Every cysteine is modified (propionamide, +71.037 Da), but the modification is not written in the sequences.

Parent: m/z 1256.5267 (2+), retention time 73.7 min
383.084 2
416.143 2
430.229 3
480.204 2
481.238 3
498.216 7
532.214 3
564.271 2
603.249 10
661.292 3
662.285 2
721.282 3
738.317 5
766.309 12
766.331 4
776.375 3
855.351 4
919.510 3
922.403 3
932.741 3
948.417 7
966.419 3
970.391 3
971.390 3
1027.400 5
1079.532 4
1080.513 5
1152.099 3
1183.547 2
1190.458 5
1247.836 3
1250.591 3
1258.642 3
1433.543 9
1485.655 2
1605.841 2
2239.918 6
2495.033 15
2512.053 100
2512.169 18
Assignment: CVEEAYSLLNEYGDDM[Oxidation]YGPEK
ID confidence: 99%
Mods: oxidation on M16 | Formula: C108H158N24O41S2 | Monoisotopic mass: 2511.0458 Da | Error: -2.8 ppm | Matched intensity: 61% | Bond coverage: 10 of 20 | Protein match: THUMP domain-containing protein 1 (THUMPD1, Q9NXG2) | Species: Homo sapiens
Ions assigned: {"430.229": "y4", "532.214": "b4", "603.249": "b5", "766.309": "b6", "855.351": "y7", "948.417": "b8-H2O", "966.419": "b8", "970.391": "y8", "971.390": "y8 isotope", "1027.400": "y9", "1190.458": "y10", "1433.543": "y12", "1485.655": "b12", "2512.053": "prec"}

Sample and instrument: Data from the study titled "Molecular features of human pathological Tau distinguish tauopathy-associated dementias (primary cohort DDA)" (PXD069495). Sample species: Homo sapiens. Conditions of this sample: material: cerebral cortex; clinical group: chronic traumatic encephalopathy; extract: sarkosyl-insoluble fraction. The digest was prepared with trypsin. The measurements were made on timsTOF Pro.